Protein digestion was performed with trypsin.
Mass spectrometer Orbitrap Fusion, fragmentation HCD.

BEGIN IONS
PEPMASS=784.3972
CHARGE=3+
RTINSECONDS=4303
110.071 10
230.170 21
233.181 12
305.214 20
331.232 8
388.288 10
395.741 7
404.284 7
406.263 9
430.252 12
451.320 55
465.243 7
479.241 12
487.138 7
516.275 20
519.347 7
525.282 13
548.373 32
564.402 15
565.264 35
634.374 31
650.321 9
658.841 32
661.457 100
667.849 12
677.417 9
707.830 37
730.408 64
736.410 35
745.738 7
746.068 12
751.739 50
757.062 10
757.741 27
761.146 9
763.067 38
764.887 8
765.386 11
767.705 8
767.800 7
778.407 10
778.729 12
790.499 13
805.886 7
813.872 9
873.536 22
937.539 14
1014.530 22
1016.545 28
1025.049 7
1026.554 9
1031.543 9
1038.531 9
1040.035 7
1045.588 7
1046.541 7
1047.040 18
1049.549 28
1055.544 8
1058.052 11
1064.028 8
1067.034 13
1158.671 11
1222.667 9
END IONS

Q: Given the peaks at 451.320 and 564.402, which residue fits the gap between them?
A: The spacing of 113.082 matches leucine or isoleucine (L/I), whose residue mass is 113.084.

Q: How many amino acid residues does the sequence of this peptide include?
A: The peptide has 15 residues.

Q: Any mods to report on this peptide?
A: Yes, specifically a TMTpro tag on the N-terminus, phosphorylation on S5, oxidation on M11 and a TMTpro tag on K15.

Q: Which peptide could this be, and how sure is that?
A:
* (+304.21)-TLDRS(+79.97)GDLGDM(+15.99)EPLK(+304.21): 99%

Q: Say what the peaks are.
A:
- cleaved tag, 305.214
- y3(2+), 331.232
- b4(2+), 395.741
- b1, 406.263
- b5-H3PO4(2+), 430.252
- y1, 451.320
- b5(2+), 479.241
- b7-H3PO4(2+), 516.275
- b2, 519.347
- y2, 564.402
- b7(2+), 565.264
- b3, 634.374
- b9(2+), 650.321
- b10-H3PO4(2+), 658.841
- y3, 661.457
- b10(2+), 707.830
- p-H3PO4(3+), 751.739
- p-CH4SO(3+), 763.067
- p-NH3(3+), 778.729
- y4, 790.499
- y5-CH4SO, 873.536
- y5, 937.539
- b7-H3PO4, 1031.543
- y7-CH4SO, 1045.588
- y8-CH4SO, 1158.671
- y8, 1222.667

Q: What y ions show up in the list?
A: y1, y2, y3, y4, y5 and y8.